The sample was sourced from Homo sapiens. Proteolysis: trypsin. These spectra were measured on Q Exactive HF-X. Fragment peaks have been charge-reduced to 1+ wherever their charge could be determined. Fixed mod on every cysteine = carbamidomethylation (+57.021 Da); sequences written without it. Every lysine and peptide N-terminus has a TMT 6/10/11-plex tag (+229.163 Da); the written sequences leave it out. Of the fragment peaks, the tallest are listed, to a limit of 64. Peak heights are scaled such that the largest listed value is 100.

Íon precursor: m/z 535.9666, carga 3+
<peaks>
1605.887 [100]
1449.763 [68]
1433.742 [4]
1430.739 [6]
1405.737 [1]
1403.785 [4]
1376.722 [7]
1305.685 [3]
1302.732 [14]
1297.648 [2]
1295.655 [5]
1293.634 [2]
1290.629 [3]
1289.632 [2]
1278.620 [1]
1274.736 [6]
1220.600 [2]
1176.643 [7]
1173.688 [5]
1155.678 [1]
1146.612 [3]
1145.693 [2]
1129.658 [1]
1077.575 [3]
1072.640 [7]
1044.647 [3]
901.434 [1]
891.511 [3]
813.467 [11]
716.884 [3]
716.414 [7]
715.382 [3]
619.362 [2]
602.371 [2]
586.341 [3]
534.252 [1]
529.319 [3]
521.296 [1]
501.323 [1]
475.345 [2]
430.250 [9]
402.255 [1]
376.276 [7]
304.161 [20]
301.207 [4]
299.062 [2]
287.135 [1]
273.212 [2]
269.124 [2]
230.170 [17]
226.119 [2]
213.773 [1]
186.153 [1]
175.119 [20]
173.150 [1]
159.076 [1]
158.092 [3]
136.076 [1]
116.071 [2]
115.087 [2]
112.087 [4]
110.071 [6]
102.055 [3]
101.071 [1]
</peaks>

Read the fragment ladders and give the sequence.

The precursor ion at m/z 535.9666 carries charge 3+, so its neutral mass is 1604.878 Da.

y series, read from the C-terminus, starting from water plus a proton (19.018):
y1 175.119: +156.101 = R
y2 304.161: +129.042 = E
y4 534.252: +230.091 = a gap that could be E + T, or M + V
y5 891.511: +357.259 = K(+229.16)
y(n) 1077.575: +186.064 = a gap that could be W, or A + D, or E + G
y(n) 1176.643: +99.068 = V
y(n) 1305.685: +129.042 = E
Step from the final y ion to the whole peptide (MH+): 300.20 = A with the terminal +229.16

b fragments, read from the N-terminus, starting with one proton (1.007):
b1 301.207: +300.200 = A with the terminal +229.16
b2 430.250: +129.043 = E
b3 529.319: +99.069 = V
b4 586.341: +57.022 = G
b5 715.382: +129.041 = E
b6 1072.640: +357.258 = K(+229.16)
b7 1173.688: +101.048 = T
b8 1302.732: +129.044 = E
Between the last b ion and the whole peptide (MH+ - H2O): 285.14 = a gap that could be E + R, or V + W

With a calculated mass of 1604.878 Da, AEVGEKTEER is the matched peptide.

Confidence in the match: confident
Fragment assignments: {"102.055": "imm(E)", "112.087": "imm(R-17)", "158.092": "y1-17", "175.119": "y1", "230.170": "whole tag", "273.212": "a1", "287.135": "y2-17", "301.207": "b1", "304.161": "y2", "402.255": "a2", "430.250": "b2", "501.323": "a3", "529.319": "b3", "534.252": "y4", "586.341": "b4", "715.382": "b5", "891.511": "y5", "1044.647": "a6", "1072.640": "b6", "1077.575": "y7", "1145.693": "a7", "1155.678": "b7-18", "1173.688": "b7", "1176.643": "y8", "1274.736": "a8", "1302.732": "b8", "1305.685": "y9", "1605.887": "precursor"}